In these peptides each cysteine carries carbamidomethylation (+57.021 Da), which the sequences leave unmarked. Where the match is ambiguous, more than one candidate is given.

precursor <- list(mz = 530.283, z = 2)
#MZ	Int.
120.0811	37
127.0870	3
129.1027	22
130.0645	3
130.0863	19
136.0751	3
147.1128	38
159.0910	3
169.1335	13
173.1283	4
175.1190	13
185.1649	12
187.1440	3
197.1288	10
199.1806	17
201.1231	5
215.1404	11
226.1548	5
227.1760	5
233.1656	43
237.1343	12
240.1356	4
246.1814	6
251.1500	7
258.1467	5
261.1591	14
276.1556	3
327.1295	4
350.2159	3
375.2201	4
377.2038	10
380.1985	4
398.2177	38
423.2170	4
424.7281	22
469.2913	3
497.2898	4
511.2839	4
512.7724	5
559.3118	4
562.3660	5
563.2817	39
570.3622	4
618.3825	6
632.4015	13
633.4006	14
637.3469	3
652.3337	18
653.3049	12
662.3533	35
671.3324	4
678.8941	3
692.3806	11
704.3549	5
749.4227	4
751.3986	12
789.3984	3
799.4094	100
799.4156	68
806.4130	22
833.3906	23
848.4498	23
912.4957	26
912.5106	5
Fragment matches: imm(F) (120.08); y1-H2O+ (129.10); y1-NH3+ (130.09); y1+ (147.11); imm(W) (159.09); a2+ (233.17); HV internal (237.13); LH internal (251.15); y2-H2O+ (258.15); b2+ (261.16); y2+ (276.16); LHV internal (350.22); y3+ (377.20); b3+ (398.22); HVW internal (423.22); a4+ (469.29); b4+ (497.29); y4+ (563.28); y5+ (662.35); y6+ (799.41); y7+ (912.50)
Leading candidate: FLHVWTEK - 99%
Mods: none
Formula: C52H74N12O12
Calculated monoisotopic mass: 1058.5549 Da
Explained intensity: 53%
Neutral mass: 1058.551 Da

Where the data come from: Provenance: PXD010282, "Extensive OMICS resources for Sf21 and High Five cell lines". The study covers Spodoptera frugiperda and Trichoplusia ni. Conditions of this sample: strain: High Five; material: cells; extract: tryptic peptides, high pH reversed-phase prefractionated; method: MaxQuant Andromeda peak list, HCD FTMS. Digestion of the proteins employed trypsin. Fragment m/z values are singly charged equivalents where a charge could be assigned, and as recorded otherwise.